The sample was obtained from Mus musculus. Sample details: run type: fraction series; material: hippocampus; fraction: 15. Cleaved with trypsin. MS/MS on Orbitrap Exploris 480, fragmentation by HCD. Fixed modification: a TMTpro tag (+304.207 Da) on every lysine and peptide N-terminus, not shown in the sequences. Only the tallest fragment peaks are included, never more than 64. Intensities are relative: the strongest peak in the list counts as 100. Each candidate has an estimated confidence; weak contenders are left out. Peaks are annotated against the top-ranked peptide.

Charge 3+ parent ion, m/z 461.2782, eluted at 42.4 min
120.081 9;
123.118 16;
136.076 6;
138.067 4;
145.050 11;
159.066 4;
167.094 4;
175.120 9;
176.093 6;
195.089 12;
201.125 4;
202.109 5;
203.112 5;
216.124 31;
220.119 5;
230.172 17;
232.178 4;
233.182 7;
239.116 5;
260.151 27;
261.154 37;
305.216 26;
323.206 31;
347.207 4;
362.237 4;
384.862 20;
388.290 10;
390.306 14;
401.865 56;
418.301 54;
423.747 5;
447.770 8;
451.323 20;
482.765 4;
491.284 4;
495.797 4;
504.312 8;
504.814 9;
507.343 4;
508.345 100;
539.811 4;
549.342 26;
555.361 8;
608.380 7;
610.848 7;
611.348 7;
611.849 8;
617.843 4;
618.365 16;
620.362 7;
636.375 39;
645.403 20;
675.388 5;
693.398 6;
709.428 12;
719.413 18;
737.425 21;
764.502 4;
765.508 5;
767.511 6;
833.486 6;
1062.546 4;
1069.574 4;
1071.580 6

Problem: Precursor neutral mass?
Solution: 1380.813 Da, from (m/z − 1.00728) × 3.

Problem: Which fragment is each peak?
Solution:
m/z 451.323: y1
m/z 508.345: y2
m/z 645.403: y3
m/z 323.206: y3++
m/z 833.486: y5
m/z 482.765: y6++
m/z 418.301: b1
m/z 549.342: b2
m/z 636.375: b3
m/z 737.425: b4
m/z 618.365: b3-H2O
m/z 719.413: b4-H2O
m/z 390.306: a1
m/z 608.380: a3
m/z 709.428: a4
m/z 167.094: int(HG-CO)
m/z 195.089: int(HG)
m/z 239.116: int(TH)
m/z 305.216: tag ion

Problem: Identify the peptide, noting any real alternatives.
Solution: IMSTHGK
Estimated probability: 99%
Alternatives: none in contention

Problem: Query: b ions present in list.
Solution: b1, b2, b3 and b4.

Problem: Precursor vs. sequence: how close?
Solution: The deviation from the calculated m/z of 461.2754 is +6.0 ppm.

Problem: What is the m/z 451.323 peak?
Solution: The ion at m/z 451.323 is y1, corresponding to the last residue (K), charge 1+.

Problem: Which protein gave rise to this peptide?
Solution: Armadillo repeat-containing protein 8 (Armc8, Q9DBR3), residues 548 to 554.